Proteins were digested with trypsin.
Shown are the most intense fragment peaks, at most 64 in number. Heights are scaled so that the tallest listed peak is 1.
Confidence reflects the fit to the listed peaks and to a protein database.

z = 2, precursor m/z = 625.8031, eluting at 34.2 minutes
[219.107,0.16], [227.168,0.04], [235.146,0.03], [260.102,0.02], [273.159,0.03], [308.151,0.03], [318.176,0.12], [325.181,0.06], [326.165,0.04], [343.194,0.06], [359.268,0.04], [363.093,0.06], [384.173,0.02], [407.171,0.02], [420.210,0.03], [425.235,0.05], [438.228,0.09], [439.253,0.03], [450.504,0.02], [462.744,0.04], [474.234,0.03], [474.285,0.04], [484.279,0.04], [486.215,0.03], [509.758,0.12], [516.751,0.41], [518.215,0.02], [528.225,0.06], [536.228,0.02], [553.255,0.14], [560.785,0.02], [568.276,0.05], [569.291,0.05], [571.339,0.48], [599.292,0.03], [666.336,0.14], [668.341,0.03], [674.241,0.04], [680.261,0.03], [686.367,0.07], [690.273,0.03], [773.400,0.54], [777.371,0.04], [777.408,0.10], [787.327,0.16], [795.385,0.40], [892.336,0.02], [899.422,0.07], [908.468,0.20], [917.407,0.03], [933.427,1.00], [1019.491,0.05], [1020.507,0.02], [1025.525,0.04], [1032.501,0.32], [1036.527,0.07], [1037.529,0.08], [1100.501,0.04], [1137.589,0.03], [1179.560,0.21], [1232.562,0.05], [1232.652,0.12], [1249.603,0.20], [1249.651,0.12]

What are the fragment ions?
359.268,y3
474.285,y4
571.339,y5
686.367,y6
773.400,y7
933.427,y8
1032.501,y9
516.751,y9++
1179.560,y10
219.107,b2
318.176,b3
680.261,b6
892.336,b8
260.102,int VC(+57.02)
363.093,int C(+57.02)SD
407.171,int FVC(+57.02)
425.235,int PDLV

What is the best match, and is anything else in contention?
AFVC(+57.02)SDPDLVK
Match confidence: confident

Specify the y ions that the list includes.
y3, y4, y5, y6, y7, y8, y9 and y10.

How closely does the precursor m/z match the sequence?
Calculated m/z 625.8079 implies an error of -7.7 ppm.

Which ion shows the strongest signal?
m/z 933.427 is due to y8, that is, the last 8 residues (CSDPDLVK), charge 1+.

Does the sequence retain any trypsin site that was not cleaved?
Zero.